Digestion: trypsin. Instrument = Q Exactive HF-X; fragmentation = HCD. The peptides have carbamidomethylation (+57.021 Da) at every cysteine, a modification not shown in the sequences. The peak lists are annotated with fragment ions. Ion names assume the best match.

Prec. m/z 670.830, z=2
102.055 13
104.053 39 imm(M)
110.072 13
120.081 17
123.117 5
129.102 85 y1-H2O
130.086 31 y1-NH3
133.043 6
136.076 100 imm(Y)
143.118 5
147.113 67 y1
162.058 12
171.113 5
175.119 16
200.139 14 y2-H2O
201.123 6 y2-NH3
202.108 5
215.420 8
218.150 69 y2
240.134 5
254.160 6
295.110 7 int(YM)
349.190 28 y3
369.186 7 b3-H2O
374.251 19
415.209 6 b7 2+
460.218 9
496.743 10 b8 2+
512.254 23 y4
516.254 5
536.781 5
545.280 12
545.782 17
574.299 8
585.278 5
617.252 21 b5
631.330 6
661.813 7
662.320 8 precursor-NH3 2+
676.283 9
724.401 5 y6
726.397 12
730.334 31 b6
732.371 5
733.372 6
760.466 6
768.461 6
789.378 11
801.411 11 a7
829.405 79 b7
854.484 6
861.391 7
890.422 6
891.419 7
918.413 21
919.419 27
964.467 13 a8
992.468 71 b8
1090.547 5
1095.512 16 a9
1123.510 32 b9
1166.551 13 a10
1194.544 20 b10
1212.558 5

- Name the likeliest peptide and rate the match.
  [Acetyl]-TSRDDLVYMAK, confident, 99%

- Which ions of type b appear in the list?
  b5, b6, b7, b8, b9 and b10.

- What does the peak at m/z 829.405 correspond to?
  At m/z 829.405 the ion is b7, which denotes the first 7 residues (TSRDDLV), charge 1+.

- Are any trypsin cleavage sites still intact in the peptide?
  1 left uncut: after R3.